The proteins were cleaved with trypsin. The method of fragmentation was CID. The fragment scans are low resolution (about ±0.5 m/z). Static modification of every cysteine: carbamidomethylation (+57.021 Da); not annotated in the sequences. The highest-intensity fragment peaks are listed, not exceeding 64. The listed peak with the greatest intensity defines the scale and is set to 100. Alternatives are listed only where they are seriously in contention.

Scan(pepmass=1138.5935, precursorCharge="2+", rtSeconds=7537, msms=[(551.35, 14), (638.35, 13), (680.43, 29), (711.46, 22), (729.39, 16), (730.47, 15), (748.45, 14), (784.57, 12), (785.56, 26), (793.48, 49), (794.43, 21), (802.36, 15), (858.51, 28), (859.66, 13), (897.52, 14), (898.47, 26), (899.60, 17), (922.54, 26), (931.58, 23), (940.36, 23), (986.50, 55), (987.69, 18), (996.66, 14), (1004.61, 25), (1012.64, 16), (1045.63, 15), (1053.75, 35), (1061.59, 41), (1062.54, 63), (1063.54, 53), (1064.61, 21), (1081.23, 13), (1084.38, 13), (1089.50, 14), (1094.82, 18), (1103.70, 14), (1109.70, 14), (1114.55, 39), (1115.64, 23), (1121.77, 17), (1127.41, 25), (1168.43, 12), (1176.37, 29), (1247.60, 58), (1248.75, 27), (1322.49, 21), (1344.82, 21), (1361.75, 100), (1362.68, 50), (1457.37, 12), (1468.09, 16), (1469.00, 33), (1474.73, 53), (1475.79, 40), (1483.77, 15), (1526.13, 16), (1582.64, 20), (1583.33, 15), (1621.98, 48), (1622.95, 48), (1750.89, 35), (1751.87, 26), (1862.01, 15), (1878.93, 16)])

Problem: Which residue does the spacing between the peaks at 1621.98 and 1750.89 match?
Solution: Observed 128.91, residue mass 129.04, matched to glutamate (E).

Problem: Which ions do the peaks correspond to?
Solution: y4 (551.35) | y5 +E (680.43) | y6 +I (793.48) | y7 +E (922.54) | y10 +DPL (1247.60) | y11 +N (1361.75) | y12 +L (1474.73) | y13 +F (1621.98) | y14 +E (1750.89) | y15 +Q (1878.93) | y16(2+) +I (996.66) | y17(2+) +N (1053.75) | b7 (802.36) | b13 (1483.77) | b6-NH3 (638.35) | b7-H2O (784.57) | b7-NH3 (785.56) | b8-H2O (897.52) | b8-NH3 (898.47) | b9-NH3 (1012.64) | y6 M+1 (794.43) | b8-NH3 M+1 (899.60) | y10 M+1 (1248.75) | y11 M+1 (1362.68) | y12 M+1 (1475.79) | y13 M+1 (1622.95) | y14 M+1 (1751.87)

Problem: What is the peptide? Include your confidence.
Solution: VANIQEFLNDPLEIEEFKK 99%